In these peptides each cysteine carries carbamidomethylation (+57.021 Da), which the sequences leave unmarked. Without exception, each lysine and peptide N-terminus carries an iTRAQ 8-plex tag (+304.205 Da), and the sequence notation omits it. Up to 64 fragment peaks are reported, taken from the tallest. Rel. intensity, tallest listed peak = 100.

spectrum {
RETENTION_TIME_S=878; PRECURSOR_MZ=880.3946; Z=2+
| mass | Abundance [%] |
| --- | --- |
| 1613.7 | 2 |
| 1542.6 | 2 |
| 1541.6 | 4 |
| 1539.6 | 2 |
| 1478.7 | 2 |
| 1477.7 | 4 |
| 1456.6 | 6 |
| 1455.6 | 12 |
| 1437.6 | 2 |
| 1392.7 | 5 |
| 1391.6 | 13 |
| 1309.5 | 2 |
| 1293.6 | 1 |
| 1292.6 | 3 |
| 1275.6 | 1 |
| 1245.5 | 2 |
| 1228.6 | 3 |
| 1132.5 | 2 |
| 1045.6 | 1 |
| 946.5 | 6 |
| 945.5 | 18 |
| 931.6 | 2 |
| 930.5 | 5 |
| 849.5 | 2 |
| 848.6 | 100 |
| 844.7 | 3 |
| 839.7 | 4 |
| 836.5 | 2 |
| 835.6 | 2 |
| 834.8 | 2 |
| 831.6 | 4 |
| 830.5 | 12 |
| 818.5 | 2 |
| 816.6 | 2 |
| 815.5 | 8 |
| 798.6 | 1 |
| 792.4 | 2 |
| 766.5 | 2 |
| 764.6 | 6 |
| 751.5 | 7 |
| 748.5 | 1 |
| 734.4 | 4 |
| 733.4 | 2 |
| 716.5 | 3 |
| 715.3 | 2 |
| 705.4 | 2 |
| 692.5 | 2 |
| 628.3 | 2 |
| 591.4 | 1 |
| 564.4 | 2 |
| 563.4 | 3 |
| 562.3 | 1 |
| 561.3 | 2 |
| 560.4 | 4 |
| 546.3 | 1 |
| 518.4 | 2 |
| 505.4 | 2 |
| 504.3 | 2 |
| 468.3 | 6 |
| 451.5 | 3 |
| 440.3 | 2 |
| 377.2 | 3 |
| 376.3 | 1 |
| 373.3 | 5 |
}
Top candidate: YCSDDCGM(ox)K
Probability correct: 99%
Elemental formula: C57[13C]14H114N18[15N]2O25S3; Calculated monoisotopic mass: 1758.7837 Da; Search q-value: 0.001; Source protein: CXXC-type zinc finger protein 1 (Cxxc1, F7EKZ5); Position in protein: 398-406; Residues whose order the peaks leave open: C2-D4, C6-M8
What each peak is: y_1+ 451.5, b_1+ 468.3, y_4+ 815.5, y_4+ iso1 816.6, b_4+ 830.5, b_4+ iso1 831.6, y_5+ 930.5, y_5+ iso1 931.6, b_5+ 945.5, b_5+ iso1 946.5, y_8+ 1292.6, y_8+ iso1 1293.6, b_8+ 1309.5

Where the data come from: Sampled organism(s): Rattus rattus. Protease: trypsin. Acquisition details: instrument LTQ Orbitrap Velos, fragmentation CID. The fragment scans are low resolution (about ±0.5 m/z).